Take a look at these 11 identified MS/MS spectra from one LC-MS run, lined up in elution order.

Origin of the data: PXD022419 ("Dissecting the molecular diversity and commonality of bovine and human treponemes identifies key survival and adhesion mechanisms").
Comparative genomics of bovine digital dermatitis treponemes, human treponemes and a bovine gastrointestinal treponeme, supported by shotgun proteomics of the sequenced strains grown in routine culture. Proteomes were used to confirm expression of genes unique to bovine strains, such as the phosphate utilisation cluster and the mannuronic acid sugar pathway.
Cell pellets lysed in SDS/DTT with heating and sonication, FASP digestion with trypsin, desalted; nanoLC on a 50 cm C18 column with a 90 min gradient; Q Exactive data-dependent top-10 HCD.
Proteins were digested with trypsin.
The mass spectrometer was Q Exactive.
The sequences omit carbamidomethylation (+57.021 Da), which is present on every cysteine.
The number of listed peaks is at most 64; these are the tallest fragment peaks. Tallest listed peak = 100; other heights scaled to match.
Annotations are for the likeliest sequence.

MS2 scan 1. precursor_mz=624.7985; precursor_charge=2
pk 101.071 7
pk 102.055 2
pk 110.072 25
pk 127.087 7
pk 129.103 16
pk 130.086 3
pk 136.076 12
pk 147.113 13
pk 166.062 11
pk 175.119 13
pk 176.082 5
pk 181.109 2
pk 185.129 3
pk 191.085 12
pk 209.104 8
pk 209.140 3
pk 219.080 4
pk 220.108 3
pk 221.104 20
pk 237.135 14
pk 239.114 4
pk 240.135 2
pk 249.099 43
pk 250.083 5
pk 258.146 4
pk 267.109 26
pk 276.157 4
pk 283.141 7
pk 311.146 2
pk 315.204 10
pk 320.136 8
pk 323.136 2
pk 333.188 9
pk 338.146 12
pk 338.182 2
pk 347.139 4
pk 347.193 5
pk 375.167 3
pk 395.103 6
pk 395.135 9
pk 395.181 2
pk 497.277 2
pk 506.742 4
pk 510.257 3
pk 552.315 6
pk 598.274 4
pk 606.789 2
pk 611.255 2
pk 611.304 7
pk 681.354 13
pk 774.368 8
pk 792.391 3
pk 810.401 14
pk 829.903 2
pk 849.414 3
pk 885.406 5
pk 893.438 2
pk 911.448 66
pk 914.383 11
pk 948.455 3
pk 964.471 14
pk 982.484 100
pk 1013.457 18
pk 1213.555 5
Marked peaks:
- 175.12: y1 +R
- 338.18: y2 +Y
- 552.32: y4 +TL
- 681.35: y5 +E
- 810.40: y6 +E
- 911.45: y7 +T
- 982.48: y8 +A
- 267.11: b2 +EH
- 338.15: b3 +A
- 792.39: y6-H2O
- 893.44: y7-H2O
- 964.47: y8-H2O
- 249.10: b2-H2O
- 320.14: b3-H2O
- 102.06: a1
- 239.11: a2
- 181.11: internal HA-CO
- 209.10: internal HA
- 110.07: immonium H
- 136.08: immonium Y
Best match: EHATEETLYR - 0.99
Error: +3.4 ppm | Explained intensity: 58% | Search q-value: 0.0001

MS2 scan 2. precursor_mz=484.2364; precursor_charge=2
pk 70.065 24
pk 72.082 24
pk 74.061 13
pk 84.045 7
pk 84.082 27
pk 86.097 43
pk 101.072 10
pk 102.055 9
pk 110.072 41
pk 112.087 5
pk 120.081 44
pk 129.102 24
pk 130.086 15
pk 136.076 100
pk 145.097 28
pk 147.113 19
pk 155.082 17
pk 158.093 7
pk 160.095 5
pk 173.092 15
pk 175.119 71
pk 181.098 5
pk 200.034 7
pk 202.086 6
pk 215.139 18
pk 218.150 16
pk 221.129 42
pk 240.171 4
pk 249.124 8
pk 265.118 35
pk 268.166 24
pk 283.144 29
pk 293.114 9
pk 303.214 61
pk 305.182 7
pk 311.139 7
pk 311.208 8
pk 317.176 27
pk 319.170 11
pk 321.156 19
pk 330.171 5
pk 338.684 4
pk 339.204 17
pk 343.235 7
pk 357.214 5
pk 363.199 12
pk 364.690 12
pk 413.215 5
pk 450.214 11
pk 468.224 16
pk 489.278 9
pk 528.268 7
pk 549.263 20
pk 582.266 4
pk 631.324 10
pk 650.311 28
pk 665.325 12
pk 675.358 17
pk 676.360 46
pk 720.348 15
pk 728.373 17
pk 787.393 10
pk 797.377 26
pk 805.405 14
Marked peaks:
- 175.12: y1 +R
- 303.21: y2 +K
- 489.28: y4 +AD
- 675.36: y5 +W
- 293.11: b2 +YE
- 158.09: y1-NH3
- 265.12: a2
- 84.05: immonium E-H2O
- 84.08: immonium K-NH3
- 102.06: immonium E
- 112.09: immonium R-NH3
- 136.08: immonium Y
Best match: YEWADKR - 0.90
Error: +2.4 ppm | Explained intensity: 29% | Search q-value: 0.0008
Probable co-eluting peptide: TAFTADTSR [z=2] - b2 173.09, y3 363.20, y5 549.26, y6 650.31, y7 797.38

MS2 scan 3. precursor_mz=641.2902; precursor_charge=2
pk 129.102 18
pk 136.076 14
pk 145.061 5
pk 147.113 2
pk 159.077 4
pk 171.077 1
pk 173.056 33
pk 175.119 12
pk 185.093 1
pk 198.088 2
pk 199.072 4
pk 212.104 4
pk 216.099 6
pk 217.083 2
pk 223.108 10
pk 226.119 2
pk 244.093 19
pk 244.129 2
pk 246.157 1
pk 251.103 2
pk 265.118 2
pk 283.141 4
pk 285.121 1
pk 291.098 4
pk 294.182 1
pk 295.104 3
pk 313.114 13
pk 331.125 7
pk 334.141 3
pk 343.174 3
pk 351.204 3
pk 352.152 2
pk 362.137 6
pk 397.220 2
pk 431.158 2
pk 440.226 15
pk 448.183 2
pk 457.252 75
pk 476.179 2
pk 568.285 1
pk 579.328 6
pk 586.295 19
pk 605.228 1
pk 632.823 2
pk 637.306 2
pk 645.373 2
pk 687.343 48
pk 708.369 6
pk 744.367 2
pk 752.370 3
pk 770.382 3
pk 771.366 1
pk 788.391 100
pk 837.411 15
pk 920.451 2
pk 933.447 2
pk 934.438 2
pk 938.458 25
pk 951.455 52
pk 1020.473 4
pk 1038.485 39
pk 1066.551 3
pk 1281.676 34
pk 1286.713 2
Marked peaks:
- 175.12: y1 +R
- 246.16: y2 +A
- 457.25: y4 +PN
- 586.30: y5 +E
- 687.34: y6 +T
- 788.39: y7 +T
- 951.46: y8 +Y
- 1038.49: y9 +S
- 173.06: b2 +DG
- 244.09: b3 +A
- 331.13: b4 +S
- 343.17: y3-NH3
- 440.23: y4-NH3
- 568.29: y5-H2O
- 770.38: y7-H2O
- 771.37: y7-NH3
- 933.45: y8-H2O
- 1020.47: y9-H2O
- 313.11: b4-H2O
- 476.18: b5-H2O
- 145.06: a2
- 216.10: a3
- 159.08: internal AS
- 212.10: internal PN
- 223.11: internal SY-CO
- 251.10: internal SY
- 265.12: internal YT
- 283.14: internal PNA
- 334.14: internal SYT-H2O
- 352.15: internal SYT
- 136.08: immonium Y
Best match: DGASYTTEPNAR - 0.99
Error: +2.0 ppm | Explained intensity: 75% | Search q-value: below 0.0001
Probable co-eluting peptide: TDKTEEYLQR [z=2] - b2 217.08, y4 579.33, y5 708.37, y6 837.41, y7 938.46, y8 1066.55

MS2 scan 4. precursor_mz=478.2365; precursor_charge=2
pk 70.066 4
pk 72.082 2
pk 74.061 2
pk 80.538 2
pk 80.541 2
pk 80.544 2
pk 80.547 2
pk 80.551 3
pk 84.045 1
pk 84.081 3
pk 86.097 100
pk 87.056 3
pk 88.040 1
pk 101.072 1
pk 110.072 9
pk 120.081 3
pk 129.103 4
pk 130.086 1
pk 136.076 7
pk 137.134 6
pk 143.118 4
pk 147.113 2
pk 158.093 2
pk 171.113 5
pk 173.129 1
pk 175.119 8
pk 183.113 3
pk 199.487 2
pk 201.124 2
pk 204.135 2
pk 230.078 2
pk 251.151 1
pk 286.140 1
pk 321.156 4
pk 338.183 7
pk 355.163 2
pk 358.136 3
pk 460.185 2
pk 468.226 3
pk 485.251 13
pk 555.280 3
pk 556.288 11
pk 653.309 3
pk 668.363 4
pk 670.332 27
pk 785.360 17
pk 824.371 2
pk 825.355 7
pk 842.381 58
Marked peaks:
- 175.12: y1 +R
- 338.18: y2 +Y
- 485.25: y3 +F
- 556.29: y4 +A
- 670.33: y5 +N
- 785.36: y6 +D
- 842.38: y7 +G
- 171.11: b2 +IG
- 286.14: b3 +D
- 158.09: y1-NH3
- 321.16: y2-NH3
- 468.23: y3-NH3
- 653.31: y5-NH3
- 824.37: y7-H2O
- 825.36: y7-NH3
- 143.12: a2
- 230.08: internal DN
- 358.14: internal GDNA
- 86.10: immonium L/I
- 87.06: immonium N
- 88.04: immonium D
- 120.08: immonium F
- 136.08: immonium Y
Best match: IGDNAFYR - 0.99
Error: +2.6 ppm | Explained intensity: 81% | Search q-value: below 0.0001

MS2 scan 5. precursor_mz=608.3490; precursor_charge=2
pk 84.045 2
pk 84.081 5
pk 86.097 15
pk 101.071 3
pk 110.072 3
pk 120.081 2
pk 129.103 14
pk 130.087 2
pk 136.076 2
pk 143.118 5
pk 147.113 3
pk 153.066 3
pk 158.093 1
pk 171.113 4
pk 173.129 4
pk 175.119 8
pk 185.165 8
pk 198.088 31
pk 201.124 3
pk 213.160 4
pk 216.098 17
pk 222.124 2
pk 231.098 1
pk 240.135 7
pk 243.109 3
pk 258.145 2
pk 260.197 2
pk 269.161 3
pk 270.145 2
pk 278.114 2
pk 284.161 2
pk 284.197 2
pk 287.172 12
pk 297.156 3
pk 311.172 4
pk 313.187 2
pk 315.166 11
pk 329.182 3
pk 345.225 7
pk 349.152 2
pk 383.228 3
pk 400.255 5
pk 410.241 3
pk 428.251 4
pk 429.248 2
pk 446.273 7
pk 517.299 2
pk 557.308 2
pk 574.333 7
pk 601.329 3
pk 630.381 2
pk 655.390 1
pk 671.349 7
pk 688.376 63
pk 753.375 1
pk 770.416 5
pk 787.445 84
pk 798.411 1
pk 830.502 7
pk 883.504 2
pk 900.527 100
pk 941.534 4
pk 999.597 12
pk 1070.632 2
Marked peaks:
- 147.11: y1 +K
- 260.20: y2 +L
- 517.30: y4 +EQ
- 630.38: y5 +L
- 830.50: y7 +SL
- 258.15: b2 +EK
- 129.10: y1-H2O
- 130.09: y1-NH3
- 941.53: y8-NH3
- 240.14: b2-H2O
- 84.05: immonium E-H2O
- 84.08: immonium K-NH3
- 86.10: immonium L/I
- 101.07: immonium Q
Best match: EKQSLLEQLK - 0.90
Error: -3.0 ppm | Explained intensity: 13% | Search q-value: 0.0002

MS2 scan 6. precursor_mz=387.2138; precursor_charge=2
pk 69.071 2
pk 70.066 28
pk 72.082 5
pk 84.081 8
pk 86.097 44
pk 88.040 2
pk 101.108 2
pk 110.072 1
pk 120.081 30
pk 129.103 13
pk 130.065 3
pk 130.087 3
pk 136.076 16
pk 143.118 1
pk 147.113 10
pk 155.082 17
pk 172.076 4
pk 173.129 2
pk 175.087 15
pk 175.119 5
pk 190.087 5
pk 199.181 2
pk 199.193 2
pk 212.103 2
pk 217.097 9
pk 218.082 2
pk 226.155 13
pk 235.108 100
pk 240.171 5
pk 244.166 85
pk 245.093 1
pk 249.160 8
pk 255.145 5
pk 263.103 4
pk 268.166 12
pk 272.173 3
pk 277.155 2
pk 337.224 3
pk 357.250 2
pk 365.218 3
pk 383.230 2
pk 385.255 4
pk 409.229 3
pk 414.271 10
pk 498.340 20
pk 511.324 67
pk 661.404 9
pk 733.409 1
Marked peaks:
- 147.11: y1 +K
- 244.17: y2 +P
- 357.25: y3 +I
- 414.27: y4 +G
- 511.32: y5 +P
- 263.10: b2 +DF
- 129.10: y1-H2O
- 130.09: y1-NH3
- 226.16: y2-H2O
- 245.09: b2-H2O
- 88.04: a1
- 235.11: a2
- 155.08: internal PG
- 268.17: internal PGI
- 365.22: internal PGIP
- 70.07: immonium P
- 84.08: immonium K-NH3
- 86.10: immonium L/I
- 101.11: immonium K
- 120.08: immonium F
Best match: DFPGIPK - 0.99
Error: +1.4 ppm | Explained intensity: 77% | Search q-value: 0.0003

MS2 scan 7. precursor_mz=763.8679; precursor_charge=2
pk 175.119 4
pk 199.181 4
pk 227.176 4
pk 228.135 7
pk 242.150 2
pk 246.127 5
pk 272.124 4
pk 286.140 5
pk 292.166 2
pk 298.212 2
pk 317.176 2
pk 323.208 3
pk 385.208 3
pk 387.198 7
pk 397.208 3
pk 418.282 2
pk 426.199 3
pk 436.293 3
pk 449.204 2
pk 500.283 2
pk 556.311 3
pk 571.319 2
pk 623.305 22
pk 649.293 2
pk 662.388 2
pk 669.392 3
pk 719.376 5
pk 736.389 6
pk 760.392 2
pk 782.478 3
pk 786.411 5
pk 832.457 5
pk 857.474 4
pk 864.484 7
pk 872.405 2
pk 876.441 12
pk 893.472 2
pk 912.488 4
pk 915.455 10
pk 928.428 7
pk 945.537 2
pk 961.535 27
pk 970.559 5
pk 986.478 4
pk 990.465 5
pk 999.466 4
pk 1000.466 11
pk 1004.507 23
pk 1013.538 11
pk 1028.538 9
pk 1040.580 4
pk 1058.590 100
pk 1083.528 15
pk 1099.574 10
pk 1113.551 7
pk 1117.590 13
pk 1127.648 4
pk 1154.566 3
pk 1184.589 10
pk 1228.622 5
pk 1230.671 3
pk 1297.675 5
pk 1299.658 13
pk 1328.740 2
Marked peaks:
- 175.12: y1 +R
- 986.48: y7
- 1083.53: y8 +P
- 1154.57: y9 +A
- 426.20: b4-H2O
Best match: EDKAPWFSEYVR - 0.90
Error: +0.7 ppm | Explained intensity: 6% | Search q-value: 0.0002
Probable co-eluting peptide: GDIYKGELQLIPPKLPESYK [z=3] - b3 286.14, y3 397.21, b4 449.20, y5 623.31, y6 736.39, y7 864.48, b8 876.44, y8 961.54, b9 1004.51, y9 1058.59, b10 1117.59, b11 1230.67

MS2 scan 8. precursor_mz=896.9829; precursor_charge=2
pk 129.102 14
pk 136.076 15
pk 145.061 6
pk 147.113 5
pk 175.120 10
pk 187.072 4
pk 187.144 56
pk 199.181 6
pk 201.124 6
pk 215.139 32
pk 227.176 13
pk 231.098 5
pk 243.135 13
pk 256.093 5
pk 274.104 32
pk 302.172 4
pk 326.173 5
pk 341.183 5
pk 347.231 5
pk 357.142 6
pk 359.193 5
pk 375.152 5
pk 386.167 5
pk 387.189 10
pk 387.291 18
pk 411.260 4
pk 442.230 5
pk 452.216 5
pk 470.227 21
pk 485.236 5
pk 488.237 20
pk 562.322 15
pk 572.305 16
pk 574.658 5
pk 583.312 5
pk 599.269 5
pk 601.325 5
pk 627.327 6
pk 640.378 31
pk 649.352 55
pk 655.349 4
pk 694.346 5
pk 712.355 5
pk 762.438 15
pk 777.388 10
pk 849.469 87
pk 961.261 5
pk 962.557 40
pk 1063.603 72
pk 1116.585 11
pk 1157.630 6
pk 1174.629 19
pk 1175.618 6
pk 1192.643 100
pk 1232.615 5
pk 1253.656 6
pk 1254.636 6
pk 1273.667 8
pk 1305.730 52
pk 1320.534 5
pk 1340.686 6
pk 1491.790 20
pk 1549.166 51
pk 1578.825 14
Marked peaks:
- 147.11: y1 +K
- 347.23: y3 +TV
- 562.32: y5 +SQ
- 649.35: y6 +S
- 762.44: y7 +I
- 849.47: y8 +S
- 962.56: y9 +L
- 1063.60: y10 +T
- 1192.64: y11 +E
- 1305.73: y12 +I
- 1491.79: y14 +GE
- 1578.83: y15 +S
- 215.14: b2 +TL
- 302.17: b3 +S
- 359.19: b4 +G
- 488.24: b5 +E
- 601.33: b6 +I
- 129.10: y1-H2O
- 1174.63: y11-H2O
- 1175.62: y11-NH3
- 341.18: b4-H2O
- 470.23: b5-H2O
- 583.31: b6-H2O
- 712.36: b7-H2O
- 187.14: a2
- 145.06: internal SG
- 187.07: internal GE
- 201.12: internal LS
- 231.10: internal ET
- 243.14: internal EI
- 256.09: internal SGE-H2O
- 274.10: internal SGE
- 387.19: internal LSGE
Best match: TLSGEIETLSISSQTVK - 0.99
Error: +2.6 ppm | Explained intensity: 72% | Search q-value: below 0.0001

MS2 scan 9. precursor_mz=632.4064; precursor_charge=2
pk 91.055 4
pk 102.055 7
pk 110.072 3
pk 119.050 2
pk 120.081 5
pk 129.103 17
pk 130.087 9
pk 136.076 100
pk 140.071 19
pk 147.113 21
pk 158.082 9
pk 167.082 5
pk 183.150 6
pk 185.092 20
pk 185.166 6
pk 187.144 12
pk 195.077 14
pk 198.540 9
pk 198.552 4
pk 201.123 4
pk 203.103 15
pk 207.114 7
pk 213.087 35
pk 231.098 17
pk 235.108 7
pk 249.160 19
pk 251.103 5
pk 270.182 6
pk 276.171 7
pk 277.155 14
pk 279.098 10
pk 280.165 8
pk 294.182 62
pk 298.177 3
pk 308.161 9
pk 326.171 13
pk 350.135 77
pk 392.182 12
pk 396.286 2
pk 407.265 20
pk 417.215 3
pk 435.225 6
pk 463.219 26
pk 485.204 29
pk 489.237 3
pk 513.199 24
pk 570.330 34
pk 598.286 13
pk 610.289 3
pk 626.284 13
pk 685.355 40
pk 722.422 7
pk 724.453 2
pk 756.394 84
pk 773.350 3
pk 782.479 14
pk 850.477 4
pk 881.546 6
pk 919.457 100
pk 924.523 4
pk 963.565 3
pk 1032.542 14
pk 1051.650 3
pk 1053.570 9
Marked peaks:
- 147.11: y1 +K
- 782.48: y7
- 881.55: y8 +V
- 1051.65: y10 +GI
- 270.18: b3 +VLG
- 129.10: y1-H2O
- 130.09: y1-NH3
- 185.17: a2
Best match: VLGIVPLNTPLK - 0.90
Error: +1.6 ppm | Explained intensity: 8% | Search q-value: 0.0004
Probable co-eluting peptide: ETIYADYIFK [z=2] - b2 231.10, y2 294.18, y3 407.27, y4 570.33, y5 685.36, y6 756.39, y7 919.46, y8 1032.54

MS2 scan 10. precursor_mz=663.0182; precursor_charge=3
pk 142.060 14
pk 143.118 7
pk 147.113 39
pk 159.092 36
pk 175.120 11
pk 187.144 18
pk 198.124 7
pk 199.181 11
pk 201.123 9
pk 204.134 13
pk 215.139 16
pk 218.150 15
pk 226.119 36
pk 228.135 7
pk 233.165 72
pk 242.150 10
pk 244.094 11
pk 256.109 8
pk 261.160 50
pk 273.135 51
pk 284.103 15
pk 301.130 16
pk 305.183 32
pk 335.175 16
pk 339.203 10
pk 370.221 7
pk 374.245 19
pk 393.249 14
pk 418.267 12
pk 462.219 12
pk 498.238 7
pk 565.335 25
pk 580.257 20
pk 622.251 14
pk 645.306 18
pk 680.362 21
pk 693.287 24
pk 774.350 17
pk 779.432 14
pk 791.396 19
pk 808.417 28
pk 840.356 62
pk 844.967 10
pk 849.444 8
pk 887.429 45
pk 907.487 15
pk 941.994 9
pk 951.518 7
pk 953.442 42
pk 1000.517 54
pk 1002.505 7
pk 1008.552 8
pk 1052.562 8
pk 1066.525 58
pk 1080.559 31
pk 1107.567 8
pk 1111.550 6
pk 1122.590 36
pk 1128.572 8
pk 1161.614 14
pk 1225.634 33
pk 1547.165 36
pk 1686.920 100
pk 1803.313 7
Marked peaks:
- 147.11: y1 +K
- 218.15: y2 +A
- 305.18: y3 +S
- 418.27: y4 +L
- 565.34: y5 +F
- 680.36: y6 +D
- 808.42: y7 +Q
- 907.49: y8 +V
- 1107.57: y10 +AE
- 1686.92: y15
- 301.13: b2 +NW
- 951.52: b8
- 1080.56: b9 +E
- 201.12: y2-NH3
- 791.40: y7-NH3
- 284.10: b2-NH3
- 1161.61: b10-H2O
- 273.14: a2
- 1052.56: a9
- 370.22: internal NVR
- 159.09: immonium W
Best match: NWNVRPIAEVQDFLSAK - 0.99
Error: +0.2 ppm | Explained intensity: 36% | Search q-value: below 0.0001

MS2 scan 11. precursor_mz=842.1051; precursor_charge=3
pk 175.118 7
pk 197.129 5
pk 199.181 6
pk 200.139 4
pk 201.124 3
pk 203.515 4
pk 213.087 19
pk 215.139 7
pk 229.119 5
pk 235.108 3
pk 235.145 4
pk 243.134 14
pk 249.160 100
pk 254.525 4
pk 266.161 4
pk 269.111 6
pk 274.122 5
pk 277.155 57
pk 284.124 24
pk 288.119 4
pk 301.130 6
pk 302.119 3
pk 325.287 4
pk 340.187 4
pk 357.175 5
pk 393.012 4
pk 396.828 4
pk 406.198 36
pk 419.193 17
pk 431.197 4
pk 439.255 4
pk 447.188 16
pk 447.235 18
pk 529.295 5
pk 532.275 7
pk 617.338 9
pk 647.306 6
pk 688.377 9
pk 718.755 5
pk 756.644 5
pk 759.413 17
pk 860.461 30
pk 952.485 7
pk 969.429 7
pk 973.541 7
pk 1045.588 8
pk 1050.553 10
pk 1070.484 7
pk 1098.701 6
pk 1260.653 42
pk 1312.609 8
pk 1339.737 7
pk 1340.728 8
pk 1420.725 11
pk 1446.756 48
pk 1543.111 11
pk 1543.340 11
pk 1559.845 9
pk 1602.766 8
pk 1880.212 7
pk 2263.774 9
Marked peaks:
- 447.24: y3 +YHK
- 617.34: y5 +GI
- 688.38: y6 +A
- 759.41: y7 +A
- 860.46: y8 +T
- 973.54: y9 +L
- 1260.65: y12 +SEA
- 1446.76: y14 +SV
- 1559.85: y15 +L
- 277.16: b2 +YI
- 406.20: b3 +E
- 266.16: y2-H2O
- 249.16: a2
- 197.13: internal LT-H2O
- 201.12: internal LS
- 213.09: internal PD
- 215.14: internal LT
- 235.11: internal AY
- 243.13: internal IE
- 284.12: internal PDA
- 288.12: internal SEA
- 301.13: internal YH
- 340.19: internal ELP
- 447.19: internal PDAY
- 647.31: internal PDAYLS
Best match: YIELPDAYLSVSEALTAAGIYHK - 0.99
Error: +1.5 ppm | Explained intensity: 68% | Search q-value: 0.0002